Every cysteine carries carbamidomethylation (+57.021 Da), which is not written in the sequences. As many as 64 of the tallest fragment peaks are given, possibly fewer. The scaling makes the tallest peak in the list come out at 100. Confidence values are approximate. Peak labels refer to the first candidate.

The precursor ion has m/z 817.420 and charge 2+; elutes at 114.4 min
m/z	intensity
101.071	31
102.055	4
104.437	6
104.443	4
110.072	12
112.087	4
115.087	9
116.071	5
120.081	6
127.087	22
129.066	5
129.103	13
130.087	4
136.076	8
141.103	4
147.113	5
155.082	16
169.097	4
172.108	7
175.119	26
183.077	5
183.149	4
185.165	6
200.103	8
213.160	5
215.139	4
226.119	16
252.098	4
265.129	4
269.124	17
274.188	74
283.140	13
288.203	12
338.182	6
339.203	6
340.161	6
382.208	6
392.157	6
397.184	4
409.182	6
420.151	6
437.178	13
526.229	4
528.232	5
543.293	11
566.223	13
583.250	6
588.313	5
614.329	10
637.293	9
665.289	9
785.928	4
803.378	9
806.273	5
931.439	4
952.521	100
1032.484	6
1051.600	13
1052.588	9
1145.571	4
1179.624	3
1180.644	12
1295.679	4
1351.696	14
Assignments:
- 175.119: y(1)
- 274.188: y(2)
- 543.293: y(5)
- 614.329: y(6)
- 952.521: y(9)
- 1051.600: y(10)
- 1180.644: y(11)
- 1351.696: y(13)
- 155.082: b(2)
- 283.140: b(3)
- 340.161: b(4)
- 583.250: b(6)
- 265.129: b(3)-H2O
- 437.178: b(5)-NH3
- 566.223: b(6)-NH3
- 665.289: b(7)-NH3
- 127.087: a(2)
- 129.066: internal AG
- 172.108: internal QA-CO
- 200.103: internal QA
- 226.119: internal PQ
- 339.203: internal PLQ
- 397.184: internal PQGN
- 526.229: internal PQGNE
- 101.071: Imm-Q
- 102.055: Imm-E
- 112.087: Imm-R-NH3
Rank 1: GPQGNEVPLQAGPDVR
P(correct): 99%
Modified residues: none; Formula: C69H112N22O24; Calculated monoisotopic mass: 1632.8220 Da; Share of listed intensity explained: 66%; Bond coverage: 10 of 15; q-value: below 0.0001; Protein: Exported protein (BB3189, A0A0H3LP43); Position in protein: 59-74; Taxon: Bordetella bronchiseptica; Precursor neutral mass: 1632.825 Da

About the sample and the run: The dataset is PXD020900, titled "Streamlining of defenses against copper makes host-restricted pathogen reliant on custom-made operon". Taxon: Bordetella bronchiseptica. French press lysis; ultracentrifugation into soluble and insoluble fractions; short SDS-PAGE stacking, one gel slice per sample, in-gel trypsin digestion; nanoLC C18 500 mm, 170 min gradient; Q Exactive HCD top-15 DDA. Conditions of this sample: material: cells; medium: Stainer-Scholte medium. The sample was digested using trypsin. Recorded on Q Exactive.